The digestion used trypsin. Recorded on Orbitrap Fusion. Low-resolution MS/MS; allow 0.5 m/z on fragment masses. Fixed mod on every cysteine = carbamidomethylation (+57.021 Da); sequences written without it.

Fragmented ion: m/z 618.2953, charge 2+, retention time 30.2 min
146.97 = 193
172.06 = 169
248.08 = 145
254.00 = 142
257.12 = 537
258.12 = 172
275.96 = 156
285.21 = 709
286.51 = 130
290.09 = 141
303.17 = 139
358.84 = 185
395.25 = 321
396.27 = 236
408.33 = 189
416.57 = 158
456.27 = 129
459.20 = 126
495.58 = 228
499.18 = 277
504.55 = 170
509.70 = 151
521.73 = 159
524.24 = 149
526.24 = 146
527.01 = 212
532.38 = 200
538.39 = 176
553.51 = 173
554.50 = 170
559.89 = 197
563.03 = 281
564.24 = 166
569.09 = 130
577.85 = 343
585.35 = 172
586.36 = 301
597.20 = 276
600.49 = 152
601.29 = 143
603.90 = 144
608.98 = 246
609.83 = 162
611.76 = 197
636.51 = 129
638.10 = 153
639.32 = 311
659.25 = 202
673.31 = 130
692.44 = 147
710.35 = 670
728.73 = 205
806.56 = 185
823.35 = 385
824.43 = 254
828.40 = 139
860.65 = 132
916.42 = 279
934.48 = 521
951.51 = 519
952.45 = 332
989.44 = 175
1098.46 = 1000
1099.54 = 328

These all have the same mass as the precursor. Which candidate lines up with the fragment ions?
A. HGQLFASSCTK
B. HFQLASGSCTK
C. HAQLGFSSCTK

B

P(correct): 99%
Annotation: 146.97 y1, 248.08 y2, 257.12 a2, 285.21 b2, 395.25 b3-H2O, 408.33 y3, 526.24 b4, 597.20 b5, 639.32 y6, 710.35 y7, 823.35 y8, 824.43 y8+i, 828.40 b8, 951.51 y9, 952.45 y9+i, 1098.46 y10, 1099.54 y10+i